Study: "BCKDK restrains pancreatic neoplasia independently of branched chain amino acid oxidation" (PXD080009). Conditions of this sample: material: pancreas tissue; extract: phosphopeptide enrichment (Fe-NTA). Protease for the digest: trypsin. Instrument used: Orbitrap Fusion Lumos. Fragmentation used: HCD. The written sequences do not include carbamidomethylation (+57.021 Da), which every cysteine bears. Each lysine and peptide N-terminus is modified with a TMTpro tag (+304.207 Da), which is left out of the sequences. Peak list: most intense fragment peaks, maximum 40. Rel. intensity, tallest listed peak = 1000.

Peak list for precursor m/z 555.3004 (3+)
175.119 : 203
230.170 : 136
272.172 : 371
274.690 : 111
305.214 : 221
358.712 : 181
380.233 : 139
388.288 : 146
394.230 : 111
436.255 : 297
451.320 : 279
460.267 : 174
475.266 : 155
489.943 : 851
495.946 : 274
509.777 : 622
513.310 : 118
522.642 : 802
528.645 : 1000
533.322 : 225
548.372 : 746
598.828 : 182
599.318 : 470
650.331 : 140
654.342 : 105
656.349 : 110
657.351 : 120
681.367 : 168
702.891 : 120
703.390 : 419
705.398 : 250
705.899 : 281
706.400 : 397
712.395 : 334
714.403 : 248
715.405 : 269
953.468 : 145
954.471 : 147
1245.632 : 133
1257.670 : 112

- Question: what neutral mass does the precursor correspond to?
  1662.879 Da [(m/z − 1.00728) × 3].

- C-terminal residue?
  That is lysine (K).

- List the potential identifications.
  MYPPRS[Phospho]PK
Chance of being right: 0.99

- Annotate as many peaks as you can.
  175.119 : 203 n/a
230.170 : 136 n/a
272.172 : 371 n/a
274.690 : 111 y2²⁺
305.214 : 221 tag ion
358.712 : 181 n/a
380.233 : 139 n/a
388.288 : 146 n/a
394.230 : 111 n/a
436.255 : 297 b1
451.320 : 279 y1
460.267 : 174 n/a
475.266 : 155 b5²⁺
489.943 : 851 n/a
495.946 : 274 n/a
509.777 : 622 b6-H3PO4²⁺
513.310 : 118 n/a
522.642 : 802 p-H3PO4³⁺
528.645 : 1000 n/a
533.322 : 225 n/a
548.372 : 746 y2
598.828 : 182 n/a
599.318 : 470 b2
650.331 : 140 n/a
654.342 : 105 n/a
656.349 : 110 n/a
657.351 : 120 n/a
681.367 : 168 n/a
702.891 : 120 n/a
703.390 : 419 n/a
705.398 : 250 n/a
705.899 : 281 n/a
706.400 : 397 n/a
712.395 : 334 n/a
714.403 : 248 n/a
715.405 : 269 n/a
953.468 : 145 n/a
954.471 : 147 n/a
1245.632 : 133 n/a
1257.670 : 112 n/a